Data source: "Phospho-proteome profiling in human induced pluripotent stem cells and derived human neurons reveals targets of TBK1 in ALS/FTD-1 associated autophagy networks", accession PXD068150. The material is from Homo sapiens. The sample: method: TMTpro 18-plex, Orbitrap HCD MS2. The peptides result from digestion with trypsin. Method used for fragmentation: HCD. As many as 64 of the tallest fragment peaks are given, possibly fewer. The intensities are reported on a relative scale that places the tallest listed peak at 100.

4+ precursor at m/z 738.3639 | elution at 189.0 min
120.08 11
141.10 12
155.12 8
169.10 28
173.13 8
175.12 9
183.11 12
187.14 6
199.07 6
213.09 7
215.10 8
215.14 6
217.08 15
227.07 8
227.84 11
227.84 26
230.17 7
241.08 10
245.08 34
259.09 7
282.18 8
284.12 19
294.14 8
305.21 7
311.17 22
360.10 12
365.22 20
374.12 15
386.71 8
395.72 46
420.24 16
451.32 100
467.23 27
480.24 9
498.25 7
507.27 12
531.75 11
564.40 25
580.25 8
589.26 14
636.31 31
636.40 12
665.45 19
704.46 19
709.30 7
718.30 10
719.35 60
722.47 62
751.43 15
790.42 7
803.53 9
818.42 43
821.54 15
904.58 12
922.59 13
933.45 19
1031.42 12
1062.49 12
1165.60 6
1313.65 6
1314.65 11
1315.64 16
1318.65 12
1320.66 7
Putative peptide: (tmtpro)-DSET(ph)VDEDEEVDPALTVGTIK(tmtpro)
Posterior probability: 99%
Also possible: -
Precursor error: +0.8 ppm; Explained intensity: 64%; Cleavages seen: 10 of 20; Protein match: Protein RRP5 homolog (PDCD11, Q14690); Residues: 1009-1029; Taxon: Homo sapiens; Order not fixed by the main ion series: T4-D6, E7-L15
Fragment matches:
120.08 11 ?
141.10 12 internal-PA-CO
155.12 8 ?
169.10 28 internal-PA
173.13 8 ?
175.12 9 ?
183.11 12 ?
187.14 6 internal-LT-CO
199.07 6 internal-SE-H2O
213.09 7 internal-DP
215.10 8 internal-VD
215.14 6 internal-LT
217.08 15 internal-SE
227.07 8 internal-DE-H2O
227.84 11 ?
227.84 26 ?
230.17 7 ?
241.08 10 internal-EE-H2O
245.08 34 internal-DE
259.09 7 internal-EE
282.18 8 internal-PAL
284.12 19 internal-DPA
294.14 8 ?
305.21 7 intact tag
311.17 22 ?
360.10 12 internal-DED
365.22 20 ?
374.12 15 internal-EDE
386.71 8 ?
395.72 46 ?
420.24 16 b1
451.32 100 y1
467.23 27 ?
480.24 9 ?
498.25 7 ?
507.27 12 b2
531.75 11 ?
564.40 25 y2
580.25 8 ?
589.26 14 ?
636.31 31 b3
636.40 12 ?
665.45 19 y3
704.46 19 y4-H2O
709.30 7 ?
718.30 10 ?
719.35 60 b4-H3PO4
722.47 62 y4
751.43 15 ?
790.42 7 ?
803.53 9 y5-H2O
818.42 43 b5-H3PO4
821.54 15 y5
904.58 12 y6-H2O
922.59 13 y6
933.45 19 b6-H3PO4
1031.42 12 b6
1062.49 12 b7-H3PO4
1165.60 6 ?
1313.65 6 ?
1314.65 11 ?
1315.64 16 ?
1318.65 12 ?
1320.66 7 ?